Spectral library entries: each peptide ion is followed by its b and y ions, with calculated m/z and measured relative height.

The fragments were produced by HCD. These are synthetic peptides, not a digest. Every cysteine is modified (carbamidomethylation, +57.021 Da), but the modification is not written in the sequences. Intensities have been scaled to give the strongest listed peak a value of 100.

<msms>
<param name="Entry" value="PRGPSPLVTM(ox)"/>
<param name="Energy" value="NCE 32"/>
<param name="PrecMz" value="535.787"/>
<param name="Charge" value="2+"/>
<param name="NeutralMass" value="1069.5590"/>
<moz>166.053 254.161 267.101 296.664 353.206 366.169 402.740 453.264 495.267 576.306 592.320 705.404 804.473 905.520</moz>
<intensity>89 6 100 17 12 6 6 5 17 5 1 57 71 15</intensity>
<ion>"y1" "b2" "y2" "b6^2" "b7^2" "y3" "b8^2" "b9^2" "b5" "y5" "b6" "b7" "b8" "b9"</ion>
</msms>

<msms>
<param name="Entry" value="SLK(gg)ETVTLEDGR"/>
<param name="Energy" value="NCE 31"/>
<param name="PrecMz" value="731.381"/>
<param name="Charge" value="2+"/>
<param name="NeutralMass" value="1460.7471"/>
<moz>175.119 201.123 232.140 347.167 443.261 476.210 572.304 589.294 631.323 673.352 687.865 690.342 772.420 789.410 873.468 890.458 1019.500 1261.638</moz>
<intensity>4 3 28 10 51 15 21 16 70 11 5 59 6 33 3 82 100 18</intensity>
<ion>"y1" "b2" "y2" "y3" "b3" "y4" "b4" "y5" "y10^2" "b5" "y11^2" "y6" "b6" "y7" "b7" "y8" "y9" "y10"</ion>
</msms>

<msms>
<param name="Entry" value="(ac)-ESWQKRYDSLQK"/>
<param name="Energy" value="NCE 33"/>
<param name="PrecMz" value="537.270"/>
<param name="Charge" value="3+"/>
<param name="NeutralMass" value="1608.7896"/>
<moz>147.113 259.092 275.171 388.255 429.217 445.172 455.243 475.287 519.291 568.262 583.320 590.314 611.778 668.320 676.359 719.875 732.349 753.378 857.426 909.479 1037.574 1135.517 1222.549 1335.633</moz>
<intensity>74 17 19 4 5 5 15 25 28 16 56 5 7 15 30 100 7 4 2 4 4 3 2 3</intensity>
<ion>"y1" "b2" "y2" "y3" "b6^2" "b3" "y7^2" "y4" "y8^2" "b8^2" "y9^2" "y5" "b9^2" "b10^2" "y10^2" "y11^2" "b11^2" "y6" "b6" "y7" "y8" "b8" "b9" "b10"</ion>
</msms>

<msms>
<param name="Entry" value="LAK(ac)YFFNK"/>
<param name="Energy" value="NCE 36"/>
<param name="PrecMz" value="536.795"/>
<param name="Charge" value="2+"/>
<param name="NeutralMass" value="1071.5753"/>
<moz>147.113 185.128 261.156 355.234 408.224 444.734 480.253 518.297 555.293 665.366 718.356 888.461 959.499</moz>
<intensity>34 41 100 92 100 15 3 8 92 2 96 54 50</intensity>
<ion>"y1" "b2" "y2" "b3" "y3" "y6^2" "y7^2" "b4" "y4" "b5" "y5" "y6" "y7"</ion>
</msms>

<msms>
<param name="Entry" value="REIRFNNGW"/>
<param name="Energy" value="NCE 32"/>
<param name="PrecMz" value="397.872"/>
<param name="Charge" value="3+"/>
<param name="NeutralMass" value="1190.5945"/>
<moz>205.097 262.119 278.172 286.151 351.706 399.235 408.727 465.749 494.260</moz>
<intensity>54 18 40 33 11 34 100 85 87</intensity>
<ion>"y1" "y2" "b4^2" "b2" "b5^2" "b3" "b6^2" "b7^2" "b8^2"</ion>
</msms>

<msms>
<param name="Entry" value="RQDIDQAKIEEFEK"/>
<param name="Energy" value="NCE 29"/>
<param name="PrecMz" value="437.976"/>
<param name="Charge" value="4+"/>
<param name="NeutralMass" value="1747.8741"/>
<moz>147.113 200.601 276.155 285.167 400.194 423.224 461.748 497.266 513.278 561.295 599.315 618.809 628.305 681.309 794.393 827.401 922.488 993.525</moz>
<intensity>18 2 6 17 100 11 5 11 17 6 3 28 8 12 19 2 6 5</intensity>
<ion>"y1" "b3^2" "y2" "b2" "b3" "y3" "y7^2" "y8^2" "b4" "y9^2" "b10^2" "y10^2" "b5" "y5" "y6" "b7" "y7" "y8"</ion>
</msms>

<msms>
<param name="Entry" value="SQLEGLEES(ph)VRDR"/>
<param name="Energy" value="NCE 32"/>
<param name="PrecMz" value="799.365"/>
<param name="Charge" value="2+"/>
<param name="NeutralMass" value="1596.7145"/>
<moz>175.119 216.098 290.146 329.182 458.225 515.246 545.315 628.330 691.819 712.314 970.399 1140.505</moz>
<intensity>40 100 6 26 6 6 4 4 7 10 6 11</intensity>
<ion>"y1" "b2" "y2" "b3" "b4" "b5" "y4" "b6" "y11^2" "y5" "y7" "y9"</ion>
</msms>

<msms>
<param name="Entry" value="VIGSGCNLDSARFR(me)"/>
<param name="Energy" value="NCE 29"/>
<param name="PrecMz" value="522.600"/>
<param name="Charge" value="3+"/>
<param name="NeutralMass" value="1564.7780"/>
<moz>189.135 213.160 325.690 576.783 605.293 648.809 650.373 677.320 733.862</moz>
<intensity>1 4 2 1 6 6 2 100 11</intensity>
<ion>"y1" "b2" "y5^2" "y9^2" "y10^2" "y11^2" "y5" "y12^2" "y13^2"</ion>
</msms>

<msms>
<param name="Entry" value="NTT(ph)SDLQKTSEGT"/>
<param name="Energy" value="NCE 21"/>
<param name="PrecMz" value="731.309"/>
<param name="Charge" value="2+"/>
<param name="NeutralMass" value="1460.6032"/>
<moz>120.066 177.087 216.098 306.130 393.162 397.112 484.144 494.209 535.232 578.748 599.171 622.304 643.269 671.780 674.287 712.255 750.363 840.313 863.447 968.408 978.474 1065.506 1069.456 1156.488 1246.520 1285.531 1342.552</moz>
<intensity>5 23 37 21 25 22 12 35 5 4 39 100 81 87 23 22 64 53 37 31 40 29 34 27 24 27 5</intensity>
<ion>"y1" "y2" "b2" "y3" "y4" "b3" "b4" "y5" "b9^2" "b10^2" "b5" "y6" "b11^2" "b12^2" "y12^2" "b6" "y7" "b7" "y8" "b8" "y9" "y10" "b9" "b10" "y11" "b11" "b12"</ion>
</msms>

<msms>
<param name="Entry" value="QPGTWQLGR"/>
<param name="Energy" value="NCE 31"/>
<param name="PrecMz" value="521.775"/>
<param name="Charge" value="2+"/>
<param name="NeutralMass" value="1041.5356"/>
<moz>175.119 226.119 232.140 330.185 345.224 457.746 473.283 570.267 659.362 760.410 817.432 868.431 914.484</moz>
<intensity>15 1 44 5 49 15 100 1 83 8 75 2 5</intensity>
<ion>"y1" "b2" "y2" "y5^2" "y3" "y8^2" "y4" "b5" "y5" "y6" "y7" "b8" "y8"</ion>
</msms>

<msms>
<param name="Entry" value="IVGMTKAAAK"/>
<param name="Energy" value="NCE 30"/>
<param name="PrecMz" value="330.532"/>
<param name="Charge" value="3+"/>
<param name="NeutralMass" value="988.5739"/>
<moz>147.113 213.160 218.150 270.181 289.187 295.187 360.224 360.707 389.218 438.752 488.319 589.367 720.407 777.429</moz>
<intensity>68 13 30 5 27 18 77 21 84 18 42 100 18 56</intensity>
<ion>"y1" "b2" "y2" "b3" "y3" "y6^2" "y4" "y7^2" "y8^2" "y9^2" "y5" "y6" "y7" "y8"</ion>
</msms>